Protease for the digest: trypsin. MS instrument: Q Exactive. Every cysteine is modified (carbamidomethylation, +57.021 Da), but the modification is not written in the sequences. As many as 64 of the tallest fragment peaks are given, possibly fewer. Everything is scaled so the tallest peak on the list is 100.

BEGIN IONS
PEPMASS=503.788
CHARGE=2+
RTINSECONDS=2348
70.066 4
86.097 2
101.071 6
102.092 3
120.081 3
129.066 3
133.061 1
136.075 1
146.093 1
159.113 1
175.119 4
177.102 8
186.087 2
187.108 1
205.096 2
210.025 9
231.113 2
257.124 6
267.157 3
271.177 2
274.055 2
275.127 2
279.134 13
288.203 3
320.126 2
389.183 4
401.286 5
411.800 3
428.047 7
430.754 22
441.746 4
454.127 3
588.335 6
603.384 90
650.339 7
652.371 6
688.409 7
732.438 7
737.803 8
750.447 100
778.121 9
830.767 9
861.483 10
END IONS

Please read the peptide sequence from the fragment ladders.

The uncharged mass of the precursor at m/z 503.788 (2+) is 1005.561 Da.

y ladder (C-terminus first), start = water + proton (19.018):
y1 175.119: +156.101 = R
y2 288.203: +113.084 = L/I
y3 401.286: +113.083 = L/I
y5 603.384: +202.098 = tentatively T + T
y6 750.447: +147.063 = F
From the final y ion to the full peptide (MH+): 256.12 = tentatively Q + Q

b ions, from the N-terminus, starting at a proton (1.007):
b 129.066: +128.059 = a gap that could be Q, or A + G
b 257.124: +128.058 = Q

So far the sequence reads [gap 128.059]QF[gap 202.098]LLR, with masses in place of the unread parts. Any L could be I.

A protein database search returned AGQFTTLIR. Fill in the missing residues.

Gap 128.059 -> AG (128.059)
Gap 202.098 -> TT (202.095)
Whole peptide: calculated 1005.561 Da, measured 1005.561.

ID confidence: 99%
Matched peaks: 750.447 [y6] | 603.384 [y5] | 430.754 [y7-H2O++] | 861.483 [y7-NH3] | 732.438 [y6-H2O] | 257.124 [b3] | 101.071 [a2] | 401.286 [y3] | 175.119 [y1] | 288.203 [y2] | 129.066 [b2] | 120.081 [imm. F] | 86.097 [imm. L/I] | 186.087 [internal GQ] | 271.177 [y2-NH3]